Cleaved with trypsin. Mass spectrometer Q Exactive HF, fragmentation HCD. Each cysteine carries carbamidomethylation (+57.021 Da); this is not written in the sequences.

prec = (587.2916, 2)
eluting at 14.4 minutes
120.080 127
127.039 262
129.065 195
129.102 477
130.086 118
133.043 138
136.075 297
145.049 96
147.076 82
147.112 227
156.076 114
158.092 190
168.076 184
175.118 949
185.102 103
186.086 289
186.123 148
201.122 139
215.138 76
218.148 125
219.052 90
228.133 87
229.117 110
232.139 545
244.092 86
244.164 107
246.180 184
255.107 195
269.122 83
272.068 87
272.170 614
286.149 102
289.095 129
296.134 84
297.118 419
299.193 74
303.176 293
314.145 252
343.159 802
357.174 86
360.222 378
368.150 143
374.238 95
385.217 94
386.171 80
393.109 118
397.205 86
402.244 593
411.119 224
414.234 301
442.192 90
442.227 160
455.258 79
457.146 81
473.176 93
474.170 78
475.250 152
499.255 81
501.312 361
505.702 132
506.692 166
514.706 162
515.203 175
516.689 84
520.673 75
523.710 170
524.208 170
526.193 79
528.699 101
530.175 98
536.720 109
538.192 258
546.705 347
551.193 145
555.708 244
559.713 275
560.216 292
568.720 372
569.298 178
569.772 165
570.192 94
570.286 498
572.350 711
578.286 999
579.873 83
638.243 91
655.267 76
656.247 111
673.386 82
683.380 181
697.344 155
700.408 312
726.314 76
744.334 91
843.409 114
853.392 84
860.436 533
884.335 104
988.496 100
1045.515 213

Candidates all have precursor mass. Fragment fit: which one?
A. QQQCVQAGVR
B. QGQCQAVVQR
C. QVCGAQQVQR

Option B, QGQCQAVVQR.

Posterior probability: 99%
Identified fragments:
ion	m/z
Imm-C(cam)	133.043
a2	158.092
b2-H2O	168.076
y1	175.118
b2	186.086
a3	286.149
b3-H2O	296.134
b3-NH3	297.118
y2	303.176
b3	314.145
y3-NH3	385.217
y3	402.244
b4-NH3	457.146
b4	474.170
y4	501.312
y5	572.350
prec-H2O 2+	578.286
b6-NH3	656.247
y6-NH3	683.380
y6	700.408
y7-NH3	843.409
b8-H2O	853.392
y7	860.436
y8	988.496
y9	1045.515